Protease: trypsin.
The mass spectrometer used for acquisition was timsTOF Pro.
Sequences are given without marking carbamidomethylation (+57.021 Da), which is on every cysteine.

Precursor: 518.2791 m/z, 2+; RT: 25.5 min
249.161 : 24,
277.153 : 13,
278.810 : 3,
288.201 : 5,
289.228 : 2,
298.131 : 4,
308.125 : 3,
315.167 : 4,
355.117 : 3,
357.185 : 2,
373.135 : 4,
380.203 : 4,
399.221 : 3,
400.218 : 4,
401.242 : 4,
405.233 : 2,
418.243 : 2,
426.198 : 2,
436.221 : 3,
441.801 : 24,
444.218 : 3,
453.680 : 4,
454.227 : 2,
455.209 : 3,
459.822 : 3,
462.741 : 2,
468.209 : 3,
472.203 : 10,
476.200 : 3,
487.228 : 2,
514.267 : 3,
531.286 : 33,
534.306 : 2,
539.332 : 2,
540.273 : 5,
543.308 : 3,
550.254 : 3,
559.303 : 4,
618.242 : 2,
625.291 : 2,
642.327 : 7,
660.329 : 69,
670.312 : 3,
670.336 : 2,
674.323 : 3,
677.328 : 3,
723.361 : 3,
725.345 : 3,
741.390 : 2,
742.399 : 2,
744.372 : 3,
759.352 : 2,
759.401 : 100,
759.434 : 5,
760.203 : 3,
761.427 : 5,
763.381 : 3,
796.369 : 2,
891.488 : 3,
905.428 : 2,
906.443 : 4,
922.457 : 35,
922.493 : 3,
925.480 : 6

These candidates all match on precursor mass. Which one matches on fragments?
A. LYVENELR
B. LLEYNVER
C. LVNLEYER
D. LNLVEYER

Choose A, LYVENELR.

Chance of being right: 0.99
Assigned peaks:
- 249.161: a2
- 277.153: b2
- 288.201: y2
- 373.135: internal ENE
- 380.203: y6^2+
- 400.218: y3-NH3
- 472.203: internal VENE
- 514.267: y4-NH3
- 531.286: y4
- 660.329: y5
- 741.390: y6-H2O
- 759.401: y6
- 905.428: y7-NH3
- 922.457: y7